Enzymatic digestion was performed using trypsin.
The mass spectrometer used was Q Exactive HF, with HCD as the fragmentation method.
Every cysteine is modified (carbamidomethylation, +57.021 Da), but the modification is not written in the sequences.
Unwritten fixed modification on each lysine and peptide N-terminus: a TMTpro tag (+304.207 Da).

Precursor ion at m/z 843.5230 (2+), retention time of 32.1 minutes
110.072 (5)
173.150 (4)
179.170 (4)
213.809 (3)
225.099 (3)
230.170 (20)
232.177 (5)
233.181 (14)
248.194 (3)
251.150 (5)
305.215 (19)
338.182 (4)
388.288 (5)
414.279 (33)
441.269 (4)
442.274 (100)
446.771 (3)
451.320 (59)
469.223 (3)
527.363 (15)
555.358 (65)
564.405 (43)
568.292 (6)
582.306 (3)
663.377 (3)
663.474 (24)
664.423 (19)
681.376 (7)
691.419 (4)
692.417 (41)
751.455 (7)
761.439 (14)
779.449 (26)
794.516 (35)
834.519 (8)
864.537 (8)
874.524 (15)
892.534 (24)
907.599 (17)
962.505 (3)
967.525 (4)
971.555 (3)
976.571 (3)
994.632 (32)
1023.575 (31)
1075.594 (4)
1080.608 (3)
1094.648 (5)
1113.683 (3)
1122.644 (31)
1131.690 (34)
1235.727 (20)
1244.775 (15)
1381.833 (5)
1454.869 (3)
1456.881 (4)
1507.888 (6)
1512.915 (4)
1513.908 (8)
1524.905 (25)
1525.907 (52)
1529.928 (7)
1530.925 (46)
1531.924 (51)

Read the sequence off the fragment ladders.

For the precursor at m/z 843.5230 in charge state 2+, the neutral mass is 1685.031 Da.

y-ion ladder, read starting at the C-terminus, from H2O plus a proton (19.018):
y1 451.320: +432.302 = K(+304.21)
y2 564.405: +113.085 = L/I
y3 663.474: +99.069 = V
y4 794.516: +131.042 = M
y5 907.599: +113.083 = L/I
y6 994.632: +87.033 = S
y7 1131.690: +137.058 = H
y8 1244.775: +113.085 = L/I
Final y -> MH+: 441.26 = H with the terminal +304.21

b ladder as read from the N-terminus, with a proton (1.007) as the base:
b1 442.274: +441.267 = H with the terminal +304.21
b2 555.358: +113.084 = L/I
b3 692.417: +137.059 = H
b4 779.449: +87.032 = S
b5 892.534: +113.085 = L/I
b6 1023.575: +131.041 = M
b7 1122.644: +99.069 = V
b8 1235.727: +113.083 = L/I
Taking water and the last b ion from MH+ leaves 432.30 = K(+304.21)

The matched peptide is HLHSIMVLK, calculated mass 1685.031 Da. Caveat: nothing in these steps tells L from I.

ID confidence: 99%
Matched peaks: y1 = 451.320 | y2 = 564.405 | y3 = 663.474 | y4 = 794.516 | y5 = 907.599 | y6 = 994.632 | y7 = 1131.690 | y8 = 1244.775 | b1 = 442.274 | b2 = 555.358 | b3 = 692.417 | b4 = 779.449 | b5 = 892.534 | b5++ = 446.771 | b6 = 1023.575 | b7 = 1122.644 | b8 = 1235.727 | y7-H2O = 1113.683 | b4-H2O = 761.439 | b5-H2O = 874.524 | a1 = 414.279 | a2 = 527.363 | a3 = 664.423 | a4 = 751.455 | a5 = 864.537 | a7 = 1094.648 | p-H2O++ = 834.519 | internal-HS = 225.099 | internal-LH = 251.150 | internal-LHS = 338.182 | internal-HSIM = 469.223 | immonium H = 110.072 | cleaved tag = 305.215